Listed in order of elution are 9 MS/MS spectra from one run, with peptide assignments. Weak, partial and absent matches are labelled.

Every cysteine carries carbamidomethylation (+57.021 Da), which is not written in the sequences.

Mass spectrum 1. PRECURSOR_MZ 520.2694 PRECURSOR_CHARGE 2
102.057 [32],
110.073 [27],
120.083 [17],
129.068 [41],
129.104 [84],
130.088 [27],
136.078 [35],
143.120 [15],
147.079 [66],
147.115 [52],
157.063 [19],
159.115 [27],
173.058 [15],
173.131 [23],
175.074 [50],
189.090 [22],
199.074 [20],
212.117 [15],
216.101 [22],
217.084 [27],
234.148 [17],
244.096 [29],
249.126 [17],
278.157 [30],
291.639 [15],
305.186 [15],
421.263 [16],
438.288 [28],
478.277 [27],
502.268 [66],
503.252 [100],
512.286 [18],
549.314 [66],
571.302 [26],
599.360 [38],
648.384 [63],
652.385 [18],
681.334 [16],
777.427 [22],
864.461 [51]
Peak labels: 147.115 y1; 278.157 y2; 478.277 y4; 549.314 y5; 648.384 y6; 777.427 y7; 864.461 y8; 175.074 b2; 129.104 y1-H2O; 130.088 y1-NH3; 157.063 b2-H2O; 244.096 b3-H2O; 147.079 a2; 102.057 Imm-E
Possible sequences:
  SSSEVASIMK isolated at M+1 (0.99)
Modified residues: none; Molecular formula: C42H75N11O17S; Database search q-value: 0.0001; Precursor neutral mass: 1038.524 Da (M+1 peak)

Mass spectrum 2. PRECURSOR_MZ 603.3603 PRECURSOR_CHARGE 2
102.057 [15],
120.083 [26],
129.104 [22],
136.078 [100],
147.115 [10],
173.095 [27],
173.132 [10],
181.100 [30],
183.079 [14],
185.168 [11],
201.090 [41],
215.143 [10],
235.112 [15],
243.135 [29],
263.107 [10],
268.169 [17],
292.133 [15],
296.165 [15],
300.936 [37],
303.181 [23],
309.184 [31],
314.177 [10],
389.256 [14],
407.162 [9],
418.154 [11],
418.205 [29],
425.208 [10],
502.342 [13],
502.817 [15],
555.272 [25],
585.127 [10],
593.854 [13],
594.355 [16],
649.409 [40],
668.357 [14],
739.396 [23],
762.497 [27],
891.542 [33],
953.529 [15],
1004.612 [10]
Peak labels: 147.115 y1; 389.256 y3; 502.342 y4; 649.409 y5; 762.497 y6; 891.542 y7; 502.817 y8(2+); 201.090 b2; 314.177 b3; 129.104 y1-H2O; 183.079 b2-H2O; 296.165 b3-H2O; 425.208 b4-H2O; 102.057 a1; 173.095 a2; 593.854 p-H2O(2+); 120.083 Imm-F; 594.355 p-H2O(2+) M+1
Possible sequences:
  EAIELFINKK isolated at M+1 (0.99)
Modified residues: none; Molecular formula: C56H93N13O16; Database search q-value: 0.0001; Precursor neutral mass: 1204.706 Da (M+1 peak)

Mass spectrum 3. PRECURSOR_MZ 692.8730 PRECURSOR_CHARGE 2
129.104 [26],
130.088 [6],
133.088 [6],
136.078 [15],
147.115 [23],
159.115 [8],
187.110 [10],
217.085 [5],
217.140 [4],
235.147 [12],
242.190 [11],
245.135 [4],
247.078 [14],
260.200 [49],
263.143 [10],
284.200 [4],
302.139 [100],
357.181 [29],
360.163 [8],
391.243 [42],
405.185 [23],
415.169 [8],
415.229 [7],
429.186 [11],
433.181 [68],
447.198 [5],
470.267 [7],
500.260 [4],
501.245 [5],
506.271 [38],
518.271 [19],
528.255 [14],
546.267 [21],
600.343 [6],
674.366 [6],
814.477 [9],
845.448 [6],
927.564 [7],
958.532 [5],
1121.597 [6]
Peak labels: 147.115 y1; 845.448 y8; 958.532 y9; 1121.597 y10; 263.143 b2; 129.104 y1-H2O; 130.088 y1-NH3; 245.135 b2-H2O; 235.147 a2; 136.078 Imm-Y
Possible sequences:
  VYYLNAAEIAEK isolated at M+1 (0.85)
Modified residues: none; Molecular formula: C64H98N14O20; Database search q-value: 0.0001; Precursor neutral mass: 1383.731 Da (M+1 peak)

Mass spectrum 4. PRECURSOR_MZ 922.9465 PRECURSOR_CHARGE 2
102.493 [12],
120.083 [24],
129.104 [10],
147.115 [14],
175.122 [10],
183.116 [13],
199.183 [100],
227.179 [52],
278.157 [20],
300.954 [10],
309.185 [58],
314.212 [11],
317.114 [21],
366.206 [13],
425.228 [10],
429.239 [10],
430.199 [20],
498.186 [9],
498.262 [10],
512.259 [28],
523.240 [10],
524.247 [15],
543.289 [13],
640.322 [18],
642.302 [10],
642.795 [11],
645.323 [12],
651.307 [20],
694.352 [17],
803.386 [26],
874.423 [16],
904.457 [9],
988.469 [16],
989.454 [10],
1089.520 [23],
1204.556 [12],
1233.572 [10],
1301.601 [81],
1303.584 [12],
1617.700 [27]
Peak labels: 147.115 y1; 278.157 y2; 425.228 y3; 512.259 y4; 640.322 y5; 803.386 y6; 874.423 y7; 988.469 y8; 1089.520 y9; 1301.601 y11; 651.307 y11(2+); 1617.700 y14; 227.179 b2; 314.212 b3; 429.239 b4; 543.289 b5; 1204.556 b11; 129.104 y1-H2O; 642.302 y11-H2O(2+); 642.795 y11-NH3(2+); 199.183 a2; 317.114 int. SDN; 430.199 int. ISDN; 120.083 Imm-F
Possible sequences:
  IISDNPDTNAYQSFMK isolated at M+1 (0.99)
Modified residues: none; Molecular formula: C80H122N20O28S; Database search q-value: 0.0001; Precursor neutral mass: 1843.878 Da (M+1 peak)

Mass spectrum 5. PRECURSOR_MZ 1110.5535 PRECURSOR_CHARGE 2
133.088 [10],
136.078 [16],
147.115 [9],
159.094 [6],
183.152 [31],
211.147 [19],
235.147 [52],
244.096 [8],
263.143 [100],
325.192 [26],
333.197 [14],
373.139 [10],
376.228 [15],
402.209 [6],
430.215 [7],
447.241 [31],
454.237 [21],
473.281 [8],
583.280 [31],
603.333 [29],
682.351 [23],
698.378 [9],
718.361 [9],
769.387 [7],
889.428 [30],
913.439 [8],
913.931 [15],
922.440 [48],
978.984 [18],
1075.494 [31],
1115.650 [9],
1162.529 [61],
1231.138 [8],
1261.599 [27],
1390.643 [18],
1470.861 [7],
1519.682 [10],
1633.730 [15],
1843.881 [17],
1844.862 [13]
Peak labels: 147.115 y1; 333.197 y2; 447.241 y3; 603.333 y5; 718.361 y6; 889.428 y8; 1075.494 y10; 1162.529 y11; 1261.599 y12; 1390.643 y13; 1519.682 y14; 1633.730 y15; 1843.881 y17; 922.440 y17(2+); 978.984 y18(2+); 263.143 b2; 376.228 b3; 473.281 b4; 430.215 y3-NH3; 913.439 y17-H2O(2+); 913.931 y17-NH3(2+); 235.147 a2; 183.152 int. LP-CO; 211.147 int. LP; 244.096 int. NE; 325.192 int. PIN; 373.139 int. NEE; 454.237 int. PINE; 583.280 int. PINEE; 682.351 int. PINEEV; 136.078 Imm-Y; 159.094 Imm-W
Possible sequences:
  VYLPINEEVSGEGNDGVNWK isolated at M+1 (0.99)
Modified residues: none; Molecular formula: C98H147N25O34; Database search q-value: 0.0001; Precursor neutral mass: 2219.092 Da (M+1 peak)

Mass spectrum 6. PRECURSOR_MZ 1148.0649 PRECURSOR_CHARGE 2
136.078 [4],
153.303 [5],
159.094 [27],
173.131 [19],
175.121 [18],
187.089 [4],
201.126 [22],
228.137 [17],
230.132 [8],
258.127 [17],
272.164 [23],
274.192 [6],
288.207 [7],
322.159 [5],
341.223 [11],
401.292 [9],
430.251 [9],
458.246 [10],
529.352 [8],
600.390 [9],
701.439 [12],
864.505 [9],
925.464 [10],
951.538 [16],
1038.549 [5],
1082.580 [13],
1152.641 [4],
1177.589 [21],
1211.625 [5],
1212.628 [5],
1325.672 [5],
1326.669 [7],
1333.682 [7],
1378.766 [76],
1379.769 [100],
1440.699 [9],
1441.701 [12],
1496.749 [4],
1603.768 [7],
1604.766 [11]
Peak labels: 1177.589 y10; 1333.682 y12; 1496.749 y13; 136.078 Imm-Y
Possible sequences:
  ELSTGFYYGVPTEEEQLFGK isolated at M+1 (0.60)
  RYPFGGPCMIESDGQRVGIR (0.10)
Different peptides fit this precursor.
Precursor neutral mass: 2294.115 Da (M+1 peak)

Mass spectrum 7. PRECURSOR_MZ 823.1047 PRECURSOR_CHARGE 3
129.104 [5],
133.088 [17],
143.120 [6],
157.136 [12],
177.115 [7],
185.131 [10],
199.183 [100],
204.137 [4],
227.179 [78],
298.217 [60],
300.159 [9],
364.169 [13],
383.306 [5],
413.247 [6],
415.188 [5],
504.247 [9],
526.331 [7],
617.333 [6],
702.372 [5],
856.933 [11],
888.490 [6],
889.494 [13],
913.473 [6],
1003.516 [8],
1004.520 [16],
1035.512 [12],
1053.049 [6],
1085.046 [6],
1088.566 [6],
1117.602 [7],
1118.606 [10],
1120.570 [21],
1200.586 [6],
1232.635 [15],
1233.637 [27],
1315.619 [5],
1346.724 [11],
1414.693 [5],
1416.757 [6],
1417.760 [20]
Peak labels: 204.137 y2; 364.169 y3; 1200.586 y10; 1315.619 y11; 1414.693 y12; 856.933 y15(2+); 913.473 y16(2+); 1035.512 y18(2+); 1085.046 y19(2+); 1120.570 y20(2+); 227.179 b2; 298.217 b3; 129.104 y1-H2O; 1003.516 y18-CH4SO(2+); 1053.049 y19-CH4SO(2+); 1088.566 y20-CH4SO(2+); 199.183 a2; 157.136 int. IA-CO; 185.131 int. IA; 300.159 int. ELG; 415.188 int. AVDE
Possible sequences:
  IIAVDELGQIVDGDKIM[+15.9949]YICGK isolated at M+1 (0.90)
Modified residues: oxidation on M17; Molecular formula: C108H180N26O35S2; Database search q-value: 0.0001; Precursor neutral mass: 2466.292 Da (M+1 peak)

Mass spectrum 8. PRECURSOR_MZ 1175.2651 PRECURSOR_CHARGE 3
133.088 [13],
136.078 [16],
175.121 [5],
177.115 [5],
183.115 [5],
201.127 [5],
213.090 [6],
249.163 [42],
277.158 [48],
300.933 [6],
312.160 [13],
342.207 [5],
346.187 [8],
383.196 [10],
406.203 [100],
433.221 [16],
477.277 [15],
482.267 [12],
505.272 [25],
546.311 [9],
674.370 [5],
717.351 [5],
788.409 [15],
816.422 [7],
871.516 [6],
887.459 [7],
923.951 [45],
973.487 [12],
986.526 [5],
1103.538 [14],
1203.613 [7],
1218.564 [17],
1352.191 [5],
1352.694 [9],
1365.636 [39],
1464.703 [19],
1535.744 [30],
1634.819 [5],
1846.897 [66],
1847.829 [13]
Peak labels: none
Possible sequences: no peptide assigned
Precursor neutral mass: 3522.773 Da

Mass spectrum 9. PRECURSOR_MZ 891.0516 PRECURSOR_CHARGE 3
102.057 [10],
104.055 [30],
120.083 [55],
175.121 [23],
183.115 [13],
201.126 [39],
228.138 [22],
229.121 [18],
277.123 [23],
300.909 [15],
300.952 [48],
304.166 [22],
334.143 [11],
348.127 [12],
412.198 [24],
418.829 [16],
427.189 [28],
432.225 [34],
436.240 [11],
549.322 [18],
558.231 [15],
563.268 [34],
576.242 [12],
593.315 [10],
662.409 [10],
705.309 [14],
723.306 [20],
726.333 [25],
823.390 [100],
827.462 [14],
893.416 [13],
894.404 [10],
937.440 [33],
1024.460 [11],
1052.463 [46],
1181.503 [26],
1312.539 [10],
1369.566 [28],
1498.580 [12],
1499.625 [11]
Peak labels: 175.121 y1; 304.166 y2; 432.225 y3; 563.268 y4; 726.333 y5; 823.390 y6; 412.198 y6(2+); 937.440 y7; 1052.463 y8; 1181.503 y9; 1312.539 y10; 1369.566 y11; 229.121 b2; 576.242 b5; 723.306 b6; 893.416 b8; 1024.460 b9; 427.189 b4-H2O; 558.231 b5-H2O; 102.057 a1; 201.126 a2; 277.123 int. FE; 334.143 int. FEG; 348.127 int. TDM; 104.055 Imm-M; 120.083 Imm-F
Possible sequences:
  EVTDMFIGMFEGMEDNPYMQER isolated at M+2 (0.99)
Modified residues: none; Molecular formula: C114H169N27O39S4; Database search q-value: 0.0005; Precursor neutral mass: 2670.133 Da (M+2 peak)

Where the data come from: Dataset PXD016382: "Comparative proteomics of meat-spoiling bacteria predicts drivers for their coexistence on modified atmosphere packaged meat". The proteins were cleaved with trypsin. Setup: Q Exactive HF-X, HCD.